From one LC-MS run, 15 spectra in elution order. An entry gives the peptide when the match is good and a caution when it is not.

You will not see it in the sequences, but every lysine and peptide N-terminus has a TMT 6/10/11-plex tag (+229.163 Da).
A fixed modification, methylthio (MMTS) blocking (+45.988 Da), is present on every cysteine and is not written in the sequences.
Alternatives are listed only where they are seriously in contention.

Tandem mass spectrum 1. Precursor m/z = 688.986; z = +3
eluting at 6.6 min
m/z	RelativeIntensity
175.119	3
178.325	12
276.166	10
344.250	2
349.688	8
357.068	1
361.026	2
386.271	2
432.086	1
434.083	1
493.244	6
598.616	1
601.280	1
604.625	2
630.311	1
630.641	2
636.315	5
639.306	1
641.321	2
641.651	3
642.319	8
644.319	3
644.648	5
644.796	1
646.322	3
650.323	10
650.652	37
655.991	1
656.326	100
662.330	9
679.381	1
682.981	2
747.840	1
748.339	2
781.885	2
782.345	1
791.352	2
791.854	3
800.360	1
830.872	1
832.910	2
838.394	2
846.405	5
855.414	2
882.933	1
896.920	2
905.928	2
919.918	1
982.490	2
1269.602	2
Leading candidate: RSHS[Phospho]SSEASEHRETR
Confidence: 55%
Runners-up: RS[Phospho]HSSSEASEHRETR (35%); RSHSS[Phospho]SEASEHRETR (5%)
The site of the modification is ambiguous.
Species: Mus musculus
Fragment annotation for the first candidate: 175.119 (y1+), 276.166 (y2+), 349.688 (y5++), 386.271 (b1+), 493.244 (y8++), 601.280 (y10++), 644.796 (y11++), 656.326 (precursor-H3PO4+++), 679.381 (b4-H3PO4+), 682.981 (precursor-H2O+++), 747.840 (y13-H3PO4++), 748.339 (y13-H3PO4++ iso1), 781.885 (b12-H3PO4++), 791.352 (y14-H3PO4++), 791.854 (y14-H3PO4++ iso1), 830.872 (b12++), 846.405 (b13-H3PO4++), 896.920 (b14-H3PO4++), 982.490 (b7-H3PO4+), 1269.602 (b10-H3PO4+)

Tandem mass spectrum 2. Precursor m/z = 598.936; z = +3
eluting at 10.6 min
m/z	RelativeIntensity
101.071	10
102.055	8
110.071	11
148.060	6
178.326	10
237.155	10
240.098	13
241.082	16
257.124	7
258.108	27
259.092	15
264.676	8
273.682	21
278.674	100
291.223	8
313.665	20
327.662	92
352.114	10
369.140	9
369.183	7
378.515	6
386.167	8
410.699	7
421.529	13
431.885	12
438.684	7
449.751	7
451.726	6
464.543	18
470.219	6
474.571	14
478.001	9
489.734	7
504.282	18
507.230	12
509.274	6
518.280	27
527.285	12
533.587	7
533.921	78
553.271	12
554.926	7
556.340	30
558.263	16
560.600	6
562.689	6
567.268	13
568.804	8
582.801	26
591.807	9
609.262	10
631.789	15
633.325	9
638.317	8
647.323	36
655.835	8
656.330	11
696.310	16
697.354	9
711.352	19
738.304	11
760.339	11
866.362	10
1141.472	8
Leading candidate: SRT[Phospho]PSASHEEQQE
Confidence: 90%
Runners-up: S[Phospho]RTPSASHEEQQE (5%)
The site of the modification is ambiguous.
Matched intensity: 54%; Species: Mus musculus
Fragment annotation for the first candidate: 101.071 (imm(Q)), 102.055 (imm(E)), 110.071 (imm(H)), 148.060 (y1+), 237.155 (b2++), 257.124 (int(QQ)), 258.108 (y2-H2O+), 259.092 (y2-NH3+), 278.674 (b3-H3PO4++), 327.662 (b3++), 386.167 (y3-H2O+), 410.699 (b5-H2O++), 449.751 (b7-H3PO4++), 489.734 (b7-H2O++), 518.280 (b8-H3PO4++), 556.340 (b3-H3PO4+), 558.263 (b8-H2O++), 567.268 (b8++), 582.801 (b9-H3PO4++), 609.262 (int(PSASHE)), 631.789 (b9++), 647.323 (b10-H3PO4++), 696.310 (b10++), 711.352 (b11-H3PO4++), 760.339 (b11++), 1141.472 (y10+)

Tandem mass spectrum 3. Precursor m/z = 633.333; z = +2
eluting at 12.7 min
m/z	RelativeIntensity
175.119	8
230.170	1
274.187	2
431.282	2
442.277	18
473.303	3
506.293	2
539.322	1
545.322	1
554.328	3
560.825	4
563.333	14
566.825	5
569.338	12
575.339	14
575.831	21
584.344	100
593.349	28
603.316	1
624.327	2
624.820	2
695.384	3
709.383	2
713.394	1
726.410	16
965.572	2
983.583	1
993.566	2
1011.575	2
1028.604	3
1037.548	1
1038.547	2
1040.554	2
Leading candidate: SRPSS[Phospho]PAVR
Confidence: 85%
Runners-up: SRPS[Phospho]SPAVR (5%)
The site of the modification is ambiguous.
Matched intensity: 55%; Species: Mus musculus
Fragment annotation for the first candidate: 175.119 (y1+), 230.170 (whole tag), 274.187 (y2+), 442.277 (y4+), 473.303 (b2+), 584.344 (precursor-H3PO4++), 624.327 (precursor-H2O++), 624.820 (precursor-NH3++), 695.384 (y7-H3PO4+), 726.410 (b5-H3PO4+), 993.566 (b8-H3PO4+)

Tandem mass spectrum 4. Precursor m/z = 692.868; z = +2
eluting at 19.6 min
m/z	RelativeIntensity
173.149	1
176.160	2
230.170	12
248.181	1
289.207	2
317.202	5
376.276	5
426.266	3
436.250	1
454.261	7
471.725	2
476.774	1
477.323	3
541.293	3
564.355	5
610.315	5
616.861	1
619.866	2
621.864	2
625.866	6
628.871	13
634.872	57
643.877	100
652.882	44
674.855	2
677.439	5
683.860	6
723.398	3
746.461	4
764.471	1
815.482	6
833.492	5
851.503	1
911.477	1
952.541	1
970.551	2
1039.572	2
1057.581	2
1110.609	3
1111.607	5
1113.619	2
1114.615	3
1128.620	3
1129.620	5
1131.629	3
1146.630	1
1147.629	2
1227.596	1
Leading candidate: SHSS[Phospho]LSTK
Confidence: 95%
Runners-up: SHS[Phospho]SLSTK (5%)
The site of the modification is ambiguous.
Matched intensity: 50%; Species: Mus musculus
Fragment annotation for the first candidate: 230.170 (whole tag), 289.207 (a1+), 317.202 (b1+), 376.276 (y1+), 426.266 (a2+), 436.250 (b2-H2O+), 454.261 (b2+), 477.323 (y2+), 541.293 (b3+), 564.355 (y3+), 610.315 (b4-H3PO4+), 643.877 (precursor-H3PO4++), 677.439 (y4+), 683.860 (precursor-H2O++), 723.398 (b5-H3PO4+), 746.461 (y5-H3PO4+), 833.492 (y6-H3PO4+), 911.477 (b7-H3PO4+), 970.551 (y7-H3PO4+)

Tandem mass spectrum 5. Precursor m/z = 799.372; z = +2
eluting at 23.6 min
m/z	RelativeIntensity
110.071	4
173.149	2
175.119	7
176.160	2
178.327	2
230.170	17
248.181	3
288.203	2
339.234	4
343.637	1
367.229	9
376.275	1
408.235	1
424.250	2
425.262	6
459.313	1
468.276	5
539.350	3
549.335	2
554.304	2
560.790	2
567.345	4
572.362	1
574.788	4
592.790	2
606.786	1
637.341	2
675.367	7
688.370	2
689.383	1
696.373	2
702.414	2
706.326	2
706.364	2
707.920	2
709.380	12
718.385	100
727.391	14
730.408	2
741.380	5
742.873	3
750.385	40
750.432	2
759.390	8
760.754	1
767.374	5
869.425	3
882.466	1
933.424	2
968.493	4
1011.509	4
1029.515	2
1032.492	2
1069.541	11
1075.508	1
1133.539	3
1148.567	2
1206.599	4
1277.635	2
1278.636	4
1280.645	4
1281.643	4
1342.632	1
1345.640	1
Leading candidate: HTVYS[Phospho]M[Oxidation]EHIR
Confidence: 99%
Matched intensity: 35%; Species: Mus musculus
Fragment annotation: 110.071 (imm(H)), 175.119 (y1+), 230.170 (whole tag), 288.203 (y2+), 339.234 (a1+), 367.229 (b1+), 408.235 (y3-NH3+), 425.262 (y3+), 468.276 (b2+), 539.350 (a3+), 549.335 (b3-H2O+), 554.304 (y4+), 567.345 (b3+), 606.786 (b8-H3PO4++), 637.341 (y5-CH4SO+), 702.414 (a4+), 730.408 (b4+), 750.385 (precursor-H3PO4++), 767.374 (precursor-CH4SO++), 933.424 (y7-H3PO4+), 1032.492 (y8-H3PO4+), 1075.508 (b7-H3PO4+), 1133.539 (y9-H3PO4+)

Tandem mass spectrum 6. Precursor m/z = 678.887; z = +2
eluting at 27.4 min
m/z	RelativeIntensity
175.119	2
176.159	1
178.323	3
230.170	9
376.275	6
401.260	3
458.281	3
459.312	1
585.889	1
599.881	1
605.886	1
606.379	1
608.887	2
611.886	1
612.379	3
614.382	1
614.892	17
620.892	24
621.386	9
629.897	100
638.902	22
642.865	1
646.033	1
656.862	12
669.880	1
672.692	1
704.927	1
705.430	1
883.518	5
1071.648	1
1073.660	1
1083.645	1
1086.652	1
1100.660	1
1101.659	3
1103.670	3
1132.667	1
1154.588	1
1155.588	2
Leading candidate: IDRVST[Phospho]K
Confidence: 55%
Runners-up: IDRVS[Phospho]TK (40%)
The site of the modification is ambiguous.
Species: Mus musculus
Fragment annotation for the first candidate: 230.170 (whole tag), 376.275 (y1+), 401.260 (y5-H3PO4++), 458.281 (b2+), 459.312 (y2-H3PO4+), 614.382 (b3+), 629.897 (precursor-H3PO4++), 669.880 (precursor-H2O++), 883.518 (b6-H3PO4+)

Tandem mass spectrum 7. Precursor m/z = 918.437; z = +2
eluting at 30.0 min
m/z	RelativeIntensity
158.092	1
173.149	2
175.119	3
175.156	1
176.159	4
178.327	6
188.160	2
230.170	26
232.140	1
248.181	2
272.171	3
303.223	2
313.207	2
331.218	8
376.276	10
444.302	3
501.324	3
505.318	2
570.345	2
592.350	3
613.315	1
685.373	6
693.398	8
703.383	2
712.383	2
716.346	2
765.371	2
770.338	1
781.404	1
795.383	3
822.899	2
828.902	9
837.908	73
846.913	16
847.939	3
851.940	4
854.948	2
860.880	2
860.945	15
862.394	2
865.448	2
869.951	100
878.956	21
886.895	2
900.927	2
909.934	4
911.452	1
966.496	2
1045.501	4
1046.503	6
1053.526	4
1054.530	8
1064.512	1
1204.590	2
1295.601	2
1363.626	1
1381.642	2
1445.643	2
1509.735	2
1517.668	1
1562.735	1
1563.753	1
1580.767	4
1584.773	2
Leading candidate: TLGS[Phospho]DSTGDTSEK
Confidence: 80%
Runners-up: TLGSDS[Phospho]TGDTSEK (5%)
The site of the modification is ambiguous.
Species: Mus musculus
Fragment annotation for the first candidate: 230.170 (whole tag), 303.223 (a1+), 331.218 (b1+), 376.276 (y1+), 444.302 (b2+), 501.324 (b3+), 505.318 (y2+), 570.345 (b4-H3PO4+), 592.350 (y3+), 685.373 (b5-H3PO4+), 693.398 (y4+), 865.448 (y6+), 966.496 (y7+), 1045.501 (b9-H3PO4+), 1053.526 (y8+)

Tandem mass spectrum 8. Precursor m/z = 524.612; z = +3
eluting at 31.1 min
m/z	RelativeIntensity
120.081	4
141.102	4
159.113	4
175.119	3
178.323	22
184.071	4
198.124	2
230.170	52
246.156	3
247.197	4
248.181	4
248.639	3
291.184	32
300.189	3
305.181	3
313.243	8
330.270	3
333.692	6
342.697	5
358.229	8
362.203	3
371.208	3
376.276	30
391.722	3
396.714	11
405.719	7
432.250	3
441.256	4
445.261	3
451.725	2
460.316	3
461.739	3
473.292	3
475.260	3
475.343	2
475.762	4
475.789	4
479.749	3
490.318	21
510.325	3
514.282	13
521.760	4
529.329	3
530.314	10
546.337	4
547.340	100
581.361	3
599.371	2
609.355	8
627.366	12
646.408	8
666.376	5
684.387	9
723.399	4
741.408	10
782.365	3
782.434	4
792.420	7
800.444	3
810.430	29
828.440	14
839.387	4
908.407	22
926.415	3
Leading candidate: QSS[Phospho]LGGSVGNK
Confidence: 95%
Matched intensity: 57%; Species: Mus musculus
Fragment annotation: 230.170 (whole tag), 358.229 (b1+), 376.276 (y1+), 445.261 (b2+), 473.292 (y2-NH3+), 490.318 (y2+), 514.282 (b3-H3PO4+), 529.329 (y3-H2O+), 530.314 (y3-NH3+), 547.340 (y3+), 627.366 (b4-H3PO4+), 646.408 (y4+), 684.387 (b5-H3PO4+), 741.408 (b6-H3PO4+), 782.365 (b5+), 828.440 (b7-H3PO4+), 839.387 (b6+), 908.407 (b7-H2O+), 926.415 (b7+)

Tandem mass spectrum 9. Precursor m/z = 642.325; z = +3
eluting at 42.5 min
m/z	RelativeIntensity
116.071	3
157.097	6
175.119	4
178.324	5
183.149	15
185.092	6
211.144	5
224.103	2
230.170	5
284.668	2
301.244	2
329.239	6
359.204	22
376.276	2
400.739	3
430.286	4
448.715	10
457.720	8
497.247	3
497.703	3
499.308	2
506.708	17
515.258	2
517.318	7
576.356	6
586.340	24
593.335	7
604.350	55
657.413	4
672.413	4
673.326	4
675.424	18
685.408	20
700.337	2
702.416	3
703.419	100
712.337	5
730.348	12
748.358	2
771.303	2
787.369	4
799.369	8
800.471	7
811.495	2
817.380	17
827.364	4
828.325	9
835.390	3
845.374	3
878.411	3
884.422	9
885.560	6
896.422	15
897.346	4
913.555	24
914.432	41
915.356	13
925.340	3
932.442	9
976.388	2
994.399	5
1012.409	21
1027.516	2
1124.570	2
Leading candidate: VTSSVPLPSGGTSS[Phospho]PSR
Confidence: 80%
Runners-up: VTSSVPLPSGGTS[Phospho]SPSR (15%)
The site of the modification is ambiguous.
Species: Mus musculus
Fragment annotation for the first candidate: 157.097 (int(PS-CO)), 175.119 (y1+), 183.149 (int(PL-CO)), 185.092 (int(PS)), 211.144 (int(PL)), 230.170 (whole tag), 301.244 (a1+), 329.239 (b1+), 359.204 (y3+), 430.286 (b2+), 457.720 (y10-H3PO4++), 497.703 (y10-H2O++), 499.308 (b3-H2O+), 506.708 (y10++), 515.258 (y5-H3PO4+), 517.318 (b3+), 576.356 (a4+), 586.340 (b4-H2O+), 604.350 (b4+), 673.326 (y7-H3PO4+), 675.424 (a5+), 685.408 (b5-H2O+), 703.419 (b5+), 730.348 (y8-H3PO4+), 771.303 (y7+), 800.471 (b6+), 817.380 (y9-H3PO4+), 828.325 (y8+), 885.560 (a7+), 897.346 (y9-H2O+), 913.555 (b7+), 914.432 (y10-H3PO4+), 915.356 (y9+), 994.399 (y10-H2O+), 1012.409 (y10+), 1027.516 (y11-H3PO4+), 1124.570 (y12-H3PO4+)

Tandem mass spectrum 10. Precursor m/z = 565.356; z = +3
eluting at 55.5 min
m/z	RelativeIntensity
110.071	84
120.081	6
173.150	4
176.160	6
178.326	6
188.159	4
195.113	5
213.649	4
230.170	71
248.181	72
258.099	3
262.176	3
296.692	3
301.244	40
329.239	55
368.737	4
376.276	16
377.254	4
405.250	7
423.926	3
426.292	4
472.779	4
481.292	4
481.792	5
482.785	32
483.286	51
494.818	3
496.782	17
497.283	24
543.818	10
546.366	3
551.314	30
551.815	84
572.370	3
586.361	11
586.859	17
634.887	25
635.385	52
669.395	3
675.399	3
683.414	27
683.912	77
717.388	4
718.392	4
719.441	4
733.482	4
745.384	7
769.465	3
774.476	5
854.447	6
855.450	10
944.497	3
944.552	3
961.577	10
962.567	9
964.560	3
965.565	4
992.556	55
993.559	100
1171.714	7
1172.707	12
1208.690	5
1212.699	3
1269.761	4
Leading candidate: VPPPLPQFGRK
Confidence: 99%
Matched intensity: 26%; Species: Mus musculus
Fragment annotation: 120.081 (imm(F)), 230.170 (whole tag), 301.244 (a1+), 329.239 (b1+), 368.737 (y4++), 376.276 (y1+), 426.292 (b2+), 472.779 (y6-NH3++), 481.292 (y6++), 572.370 (y3-NH3+), 586.361 (y8++), 634.887 (y9++), 683.414 (y10++), 719.441 (y4-NH3+), 733.482 (b5+), 944.552 (y6-NH3+), 961.577 (y6+), 1171.714 (y8+)

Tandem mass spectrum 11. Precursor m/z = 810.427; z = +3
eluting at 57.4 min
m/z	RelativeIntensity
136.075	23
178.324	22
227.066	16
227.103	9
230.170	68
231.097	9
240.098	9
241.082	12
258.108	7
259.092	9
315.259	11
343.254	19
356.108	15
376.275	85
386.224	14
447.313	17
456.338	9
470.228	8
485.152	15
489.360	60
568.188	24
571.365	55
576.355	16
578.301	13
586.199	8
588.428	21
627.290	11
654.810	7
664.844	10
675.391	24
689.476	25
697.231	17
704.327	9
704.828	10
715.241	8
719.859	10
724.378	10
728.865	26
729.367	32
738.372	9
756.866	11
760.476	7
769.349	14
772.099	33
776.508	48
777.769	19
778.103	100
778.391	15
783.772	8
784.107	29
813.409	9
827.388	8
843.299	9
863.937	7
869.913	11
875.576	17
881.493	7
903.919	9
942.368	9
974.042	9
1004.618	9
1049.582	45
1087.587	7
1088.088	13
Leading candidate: SS[Phospho]LRGEAENATEVSTVLK
Confidence: 55%
Runners-up: S[Phospho]SLRGEAENATEVSTVLK (45%)
The site of the modification is ambiguous.
Species: Mus musculus
Fragment annotation for the first candidate: 230.170 (whole tag), 240.098 (int(GEA-H2O)), 258.108 (int(GEA)), 376.275 (y1+), 386.224 (b2-H3PO4+), 470.228 (b6++), 489.360 (y2+), 578.301 (b9-H3PO4++), 588.428 (y3+), 627.290 (b9++), 689.476 (y4+), 704.327 (b11-H2O++), 704.828 (b11-H2O++ iso1), 728.865 (b12-H3PO4++), 729.367 (b12-H3PO4++ iso1), 776.508 (y5+), 777.769 (precursor-H3PO4+++), 778.391 (b13-H3PO4++), 827.388 (b13++), 875.576 (y6+), 1004.618 (y7+)

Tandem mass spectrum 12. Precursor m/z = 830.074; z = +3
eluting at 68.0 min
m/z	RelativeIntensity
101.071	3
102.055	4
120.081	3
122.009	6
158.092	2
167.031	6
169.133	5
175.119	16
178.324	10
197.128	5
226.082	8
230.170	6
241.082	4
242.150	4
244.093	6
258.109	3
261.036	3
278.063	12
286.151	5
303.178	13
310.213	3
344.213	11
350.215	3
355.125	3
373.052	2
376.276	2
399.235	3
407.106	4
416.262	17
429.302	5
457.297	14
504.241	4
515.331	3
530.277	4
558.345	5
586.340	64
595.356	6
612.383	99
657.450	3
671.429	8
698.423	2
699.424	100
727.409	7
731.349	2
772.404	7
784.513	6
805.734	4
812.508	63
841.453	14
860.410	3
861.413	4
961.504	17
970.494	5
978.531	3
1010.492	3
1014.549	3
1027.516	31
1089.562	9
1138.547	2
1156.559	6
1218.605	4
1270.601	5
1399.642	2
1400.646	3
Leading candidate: NIELICQENEGENDPVLQR
Confidence: 99%
Matched intensity: 88%; Species: Mus musculus
Fragment annotation: 101.071 (imm(Q)), 102.055 (imm(E)), 158.092 (y1-NH3+), 169.133 (int(PV-CO)), 175.119 (y1+), 197.128 (int(PV)), 226.082 (int(EN-H2O)), 230.170 (whole tag), 242.150 (int(LQ)), 244.093 (int(EN)), 258.109 (int(QE)), 278.063 (int(CQ)), 286.151 (y2-NH3+), 303.178 (y2+), 310.213 (int(PVL)), 344.213 (b1+), 399.235 (y3-NH3+), 407.106 (int(CQE)), 416.262 (y3+), 429.302 (a2+), 457.297 (b2+), 515.331 (y4+), 558.345 (a3+), 586.340 (b3+), 595.356 (y5-NH3+), 612.383 (y5+), 671.429 (a4+), 699.424 (b4+), 727.409 (y6+), 784.513 (a5+), 812.508 (b5+), 841.453 (y7+), 961.504 (b6+), 970.494 (y8+), 1010.492 (y9-NH3+), 1027.516 (y9+), 1089.562 (b7+), 1138.547 (y10-H2O+), 1156.559 (y10+), 1218.605 (b8+), 1270.601 (y11+), 1399.642 (y12+), 1400.646 (y12+ iso1)

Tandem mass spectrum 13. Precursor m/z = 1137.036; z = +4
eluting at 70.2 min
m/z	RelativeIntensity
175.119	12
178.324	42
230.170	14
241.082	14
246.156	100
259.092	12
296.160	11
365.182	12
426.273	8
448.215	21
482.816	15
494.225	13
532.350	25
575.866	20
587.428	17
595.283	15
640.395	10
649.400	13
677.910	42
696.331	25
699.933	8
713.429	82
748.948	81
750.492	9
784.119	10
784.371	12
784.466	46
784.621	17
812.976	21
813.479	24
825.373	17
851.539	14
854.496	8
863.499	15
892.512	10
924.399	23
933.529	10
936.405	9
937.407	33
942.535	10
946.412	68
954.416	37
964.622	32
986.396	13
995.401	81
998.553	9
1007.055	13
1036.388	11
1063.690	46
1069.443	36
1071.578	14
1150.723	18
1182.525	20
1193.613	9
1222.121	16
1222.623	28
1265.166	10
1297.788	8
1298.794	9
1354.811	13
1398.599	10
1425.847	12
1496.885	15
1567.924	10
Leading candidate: KYTLVSFGAAAGTGTEEEDGIPPTS[Phospho]ESELDEETFSDAR
Confidence: 65%
Runners-up: KYTLVSFGAAAGTGTEEEDGIPPT[Phospho]SESELDEETFSDAR (25%); KYTLVSFGAAAGTGTEEEDGIPPTSES[Phospho]ELDEETFSDAR (5%)
The site of the modification is ambiguous.
Species: Mus musculus
Fragment annotation for the first candidate: 175.119 (y1+), 230.170 (whole tag), 241.082 (int(EE-H2O)), 246.156 (y2+), 259.092 (int(EE)), 296.160 (int(PPT)), 426.273 (b3++), 448.215 (y4+), 482.816 (b4++), 532.350 (b5++), 575.866 (b6++), 587.428 (b1+), 595.283 (y5+), 640.395 (b7-H2O++), 649.400 (b7++), 677.910 (b8++), 696.331 (y6+), 713.429 (b9++), 748.948 (b10++), 750.492 (b2+), 784.466 (b11++), 812.976 (b12++), 813.479 (b12++ iso1), 825.373 (y7+), 851.539 (b3+), 854.496 (b13-H2O++), 863.499 (b13++), 924.399 (y35++++), 933.529 (b15-H2O++), 936.405 (y8-H2O+), 942.535 (b15++), 946.412 (y17-H3PO4++), 954.416 (y8+), 964.622 (b4+), 986.396 (y17-H2O++), 995.401 (y17++), 1007.055 (b16++), 1063.690 (b5+), 1069.443 (y9+), 1071.578 (b17++), 1150.723 (b6+), 1182.525 (y10+), 1193.613 (b19++), 1222.121 (b20++), 1222.623 (b20++ iso1), 1297.788 (b7+), 1298.794 (b7+ iso1), 1354.811 (b8+), 1398.599 (y12+), 1425.847 (b9+), 1496.885 (b10+), 1567.924 (b11+)

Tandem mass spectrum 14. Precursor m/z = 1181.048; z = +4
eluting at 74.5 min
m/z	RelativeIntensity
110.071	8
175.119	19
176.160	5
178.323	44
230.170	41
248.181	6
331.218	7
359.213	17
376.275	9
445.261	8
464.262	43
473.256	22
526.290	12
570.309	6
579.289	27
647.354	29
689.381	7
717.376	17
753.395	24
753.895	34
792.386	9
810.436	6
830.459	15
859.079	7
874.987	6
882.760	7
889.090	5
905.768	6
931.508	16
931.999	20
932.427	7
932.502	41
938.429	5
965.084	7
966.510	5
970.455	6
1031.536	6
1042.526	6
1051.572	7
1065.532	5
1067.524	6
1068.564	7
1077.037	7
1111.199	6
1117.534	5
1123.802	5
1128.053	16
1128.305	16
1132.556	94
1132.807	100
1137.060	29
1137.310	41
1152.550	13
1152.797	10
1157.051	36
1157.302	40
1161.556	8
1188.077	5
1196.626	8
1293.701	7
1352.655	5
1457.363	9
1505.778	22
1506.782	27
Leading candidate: ENPFLTHQHGKDS[Phospho]ES[Phospho]EDEAACLLPDLEKDDFAAR
Confidence: 90%
Matched intensity: 46%; Species: Mus musculus
Fragment annotation: 110.071 (imm(H)), 175.119 (y1+), 230.170 (whole tag), 331.218 (a1+), 359.213 (b1+), 445.261 (a2+), 464.262 (y4+), 473.256 (b2+), 526.290 (y7++), 570.309 (b3+), 579.289 (y5+), 647.354 (y9++), 689.381 (a4+), 717.376 (b4+), 753.395 (y11++), 753.895 (y11++ iso1), 830.459 (b5+), 931.508 (b6+), 931.999 (b12++), 932.502 (b12++ iso1), 966.510 (b13-H3PO4++), 1051.572 (y7+), 1067.524 (y17-H2O++), 1068.564 (b7+), 1196.626 (b8+), 1293.701 (y9+), 1505.778 (y11+), 1506.782 (y11+ iso1)

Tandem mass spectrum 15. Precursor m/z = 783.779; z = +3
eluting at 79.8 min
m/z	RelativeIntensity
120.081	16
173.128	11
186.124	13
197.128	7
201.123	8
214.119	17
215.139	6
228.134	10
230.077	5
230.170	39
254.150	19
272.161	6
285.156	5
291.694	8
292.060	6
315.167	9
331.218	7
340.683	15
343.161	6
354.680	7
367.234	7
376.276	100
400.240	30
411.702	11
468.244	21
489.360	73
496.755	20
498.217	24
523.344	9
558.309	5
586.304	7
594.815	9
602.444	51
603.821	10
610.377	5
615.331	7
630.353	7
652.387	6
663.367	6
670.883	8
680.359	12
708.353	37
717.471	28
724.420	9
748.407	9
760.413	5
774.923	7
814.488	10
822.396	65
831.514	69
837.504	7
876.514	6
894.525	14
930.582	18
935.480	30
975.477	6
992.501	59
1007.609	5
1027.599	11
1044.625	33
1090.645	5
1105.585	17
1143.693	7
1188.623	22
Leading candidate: TS[Phospho]PINLGLTVNVNDLLK
Confidence: 98%
Matched intensity: 81%; Species: Mus musculus
Fragment annotation: 173.128 (int(TV-CO)), 186.124 (int(VN-CO)), 197.128 (int(LT-H2O)), 201.123 (int(TV)), 214.119 (int(VN)), 215.139 (int(LT)), 228.134 (int(IN)), 230.077 (int(ND)), 230.170 (whole tag), 254.150 (int(GLT-H2O)), 272.161 (int(GLT)), 285.156 (int(NLG)), 315.167 (int(TVN)), 331.218 (b1+), 343.161 (int(NDL)), 376.276 (y1+), 400.240 (b2-H3PO4+), 489.360 (y2+), 498.217 (b2+), 602.444 (y3+), 610.377 (b4-H3PO4+), 680.359 (a4+), 708.353 (b4+), 717.471 (y4+), 724.420 (b5-H3PO4+), 814.488 (y5-NH3+), 822.396 (b5+), 831.514 (y5+), 837.504 (b6-H3PO4+), 894.525 (b7-H3PO4+), 930.582 (y6+), 935.480 (b6+), 975.477 (b7-NH3+), 992.501 (b7+), 1007.609 (b8-H3PO4+), 1027.599 (y7-NH3+), 1044.625 (y7+), 1105.585 (b8+), 1143.693 (y8+), 1188.623 (b9-H2O+)

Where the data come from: The analysed material came from Mus musculus. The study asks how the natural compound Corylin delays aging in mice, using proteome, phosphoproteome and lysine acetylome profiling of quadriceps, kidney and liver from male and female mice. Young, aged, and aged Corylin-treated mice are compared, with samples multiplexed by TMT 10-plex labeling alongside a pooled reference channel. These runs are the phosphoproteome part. Tissue proteins extracted, trypsin digested, TMT 10-plex labeled and pooled; acetyl-lysine immunoaffinity enrichment, then TiO2 phosphopeptide enrichment of flow-through; 2D nanoLC-MS/MS on Dionex UltiMate 3000 with Orbitrap Fusion Lumos, MS2 quantification. Sample conditions: strain: C57BL/6J; material: quadriceps muscle; extract: TiO2 phosphopeptide enrichment (acetyl-lysine flow-through); sex: male; mixed groups: young, aged, aged + Corylin, pooled reference. Digestion enzyme: trypsin. Analysis was carried out on Orbitrap Fusion Lumos.